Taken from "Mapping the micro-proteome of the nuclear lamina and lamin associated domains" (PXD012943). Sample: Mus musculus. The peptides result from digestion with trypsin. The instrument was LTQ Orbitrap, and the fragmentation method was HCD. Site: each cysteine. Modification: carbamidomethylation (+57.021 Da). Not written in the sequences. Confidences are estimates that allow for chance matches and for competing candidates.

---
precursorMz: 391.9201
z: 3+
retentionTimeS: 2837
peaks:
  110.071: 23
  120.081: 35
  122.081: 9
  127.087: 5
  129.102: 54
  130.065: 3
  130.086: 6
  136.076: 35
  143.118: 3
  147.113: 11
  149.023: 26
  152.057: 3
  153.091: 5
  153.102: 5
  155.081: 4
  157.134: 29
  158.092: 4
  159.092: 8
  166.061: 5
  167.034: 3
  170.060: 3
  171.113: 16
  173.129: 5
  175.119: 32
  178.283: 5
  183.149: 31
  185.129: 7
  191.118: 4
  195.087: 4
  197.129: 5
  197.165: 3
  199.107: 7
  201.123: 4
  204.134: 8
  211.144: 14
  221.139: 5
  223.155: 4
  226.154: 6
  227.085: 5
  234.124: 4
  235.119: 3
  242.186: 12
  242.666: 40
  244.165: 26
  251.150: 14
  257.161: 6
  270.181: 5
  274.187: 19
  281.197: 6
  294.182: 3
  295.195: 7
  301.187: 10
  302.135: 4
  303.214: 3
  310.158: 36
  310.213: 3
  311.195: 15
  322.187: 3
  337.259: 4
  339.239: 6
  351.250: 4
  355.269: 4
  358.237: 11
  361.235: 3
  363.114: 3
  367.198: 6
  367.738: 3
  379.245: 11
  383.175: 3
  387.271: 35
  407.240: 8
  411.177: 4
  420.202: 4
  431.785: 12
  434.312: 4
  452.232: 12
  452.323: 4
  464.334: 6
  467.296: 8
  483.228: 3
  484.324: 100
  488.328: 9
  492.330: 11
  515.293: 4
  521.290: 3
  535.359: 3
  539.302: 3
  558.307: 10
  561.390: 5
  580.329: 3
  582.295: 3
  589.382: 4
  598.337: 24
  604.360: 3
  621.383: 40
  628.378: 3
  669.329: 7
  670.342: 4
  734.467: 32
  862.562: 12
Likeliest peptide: TPLKIHPLVR
Estimated probability: 0.99
Mods: none
Chemical formula: C55H96N16O12
Matched intensity: 43%
Source protein: Metastasis-associated protein MTA2 (Mta2, Q9R190)
Peak assignments: Imm-H (110.07), y1-NH3 (158.09), a2 (171.11), y1 (175.12), b2 (199.11), y4 2+ (242.67), y2-NH3 (257.16), y2 (274.19), b3-H2O (294.18), internal PLV (310.21), y5 2+ (311.20), internal PLK (339.24), internal LKI (355.27), y9 3+ (358.24), y6 2+ (367.74), internal KIH (379.25), y3 (387.27), y7 2+ (431.79), internal PLKI (452.32), y4-NH3 (467.30), y4 (484.32), y8 2+ (488.33), internal LKIH (492.33), b5-H2O (535.36), internal PLKIH (589.38), y5-NH3 (604.36), y5 (621.38), y6 (734.47), y7 (862.56)